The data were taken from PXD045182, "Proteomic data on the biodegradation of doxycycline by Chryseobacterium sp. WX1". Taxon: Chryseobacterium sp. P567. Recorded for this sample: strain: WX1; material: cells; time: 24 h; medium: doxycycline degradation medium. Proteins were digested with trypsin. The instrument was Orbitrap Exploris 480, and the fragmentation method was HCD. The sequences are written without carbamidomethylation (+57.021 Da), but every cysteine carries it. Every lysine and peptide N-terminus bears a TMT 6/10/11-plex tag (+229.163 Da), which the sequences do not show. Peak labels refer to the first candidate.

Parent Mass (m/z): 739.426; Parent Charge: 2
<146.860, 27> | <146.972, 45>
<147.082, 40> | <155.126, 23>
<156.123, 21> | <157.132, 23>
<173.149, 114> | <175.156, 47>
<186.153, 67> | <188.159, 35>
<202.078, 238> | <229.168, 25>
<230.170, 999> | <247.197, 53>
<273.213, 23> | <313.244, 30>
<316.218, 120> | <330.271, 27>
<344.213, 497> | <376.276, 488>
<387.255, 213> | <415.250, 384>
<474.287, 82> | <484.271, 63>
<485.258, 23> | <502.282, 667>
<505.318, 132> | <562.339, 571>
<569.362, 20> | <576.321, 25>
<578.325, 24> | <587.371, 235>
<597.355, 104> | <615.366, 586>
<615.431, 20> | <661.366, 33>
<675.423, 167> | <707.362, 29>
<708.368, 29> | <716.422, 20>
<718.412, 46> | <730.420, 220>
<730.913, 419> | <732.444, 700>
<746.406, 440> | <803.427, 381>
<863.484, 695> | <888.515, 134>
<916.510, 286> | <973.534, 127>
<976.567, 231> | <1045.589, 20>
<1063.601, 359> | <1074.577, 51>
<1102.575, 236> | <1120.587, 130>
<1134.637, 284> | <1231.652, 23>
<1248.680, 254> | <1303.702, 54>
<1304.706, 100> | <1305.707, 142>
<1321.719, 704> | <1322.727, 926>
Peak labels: 376.276 y1; 505.318 y2; 562.339 y3; 675.423 y4; 732.444 y5; 863.484 y6; 976.567 y7; 1063.601 y8; 1134.637 y9; 344.213 b1; 415.250 b2; 502.282 b3; 615.366 b4; 746.406 b5; 803.427 b6; 916.510 b7; 973.534 b8; 1102.575 b9; 1045.589 y8-H2O; 484.271 b3-H2O; 485.258 b3-NH3; 597.355 b4-H2O; 316.218 a1; 387.255 a2; 474.287 a3; 587.371 a4; 718.412 a5; 888.515 a7; 1074.577 a9; 730.420 prec-H2O 2+; 730.913 prec-NH3 2+; 230.170 cleaved tag
Interpretation: NASIMGLGEK
Confidence: near certain, 99%
Molecular formula: C58[13C]8H114N14[15N]2O19S
Calculated mass: 1476.8376 Da
Bond coverage: 9 of 9
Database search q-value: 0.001
Precursor neutral mass: 1476.837 Da